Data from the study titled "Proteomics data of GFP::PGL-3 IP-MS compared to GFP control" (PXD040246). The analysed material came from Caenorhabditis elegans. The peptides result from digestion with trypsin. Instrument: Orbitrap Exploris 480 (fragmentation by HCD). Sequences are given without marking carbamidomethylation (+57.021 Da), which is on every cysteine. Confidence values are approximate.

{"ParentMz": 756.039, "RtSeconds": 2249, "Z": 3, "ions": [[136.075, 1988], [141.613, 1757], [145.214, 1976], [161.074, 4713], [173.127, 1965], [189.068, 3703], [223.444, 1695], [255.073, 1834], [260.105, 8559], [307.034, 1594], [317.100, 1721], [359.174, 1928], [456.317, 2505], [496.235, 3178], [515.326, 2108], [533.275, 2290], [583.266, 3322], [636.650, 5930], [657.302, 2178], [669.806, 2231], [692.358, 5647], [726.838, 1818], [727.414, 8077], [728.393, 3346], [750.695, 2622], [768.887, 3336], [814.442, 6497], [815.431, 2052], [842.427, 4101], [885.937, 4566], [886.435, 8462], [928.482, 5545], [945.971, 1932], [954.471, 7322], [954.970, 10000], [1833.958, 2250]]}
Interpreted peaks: y5 515.326; y7 +PD 727.414; y8 +S 814.442; y9 +N 928.482; y10(2+) +H 533.275; y15(2+) 768.887; y16(2+) +F 842.427; y17(2+) +S 885.937; y18(2+) +H 954.471; b2 +GM 189.068; b3 +A 260.105; b4 +V 359.174; b5 +H 496.235; b6 +S 583.266; b13(2+) 669.806; b14(2+) +N 726.838; y18-17(2+) 945.971; a2 161.074; y17(2+) 13C 886.435; y18(2+) 13C 954.970
Peptide: GMAVHSFSIGVDHNSPDVVAAR (99%)
Mods: none; Intensity explained: 70%; Source protein: Asparagine synthetase [glutamine-hydrolyzing] (asns-2, Q21463); Precursor neutral mass: 2265.095 Da; Residues whose order the peaks leave open: G1-M2, S8-D12, P16-D17, V18-R22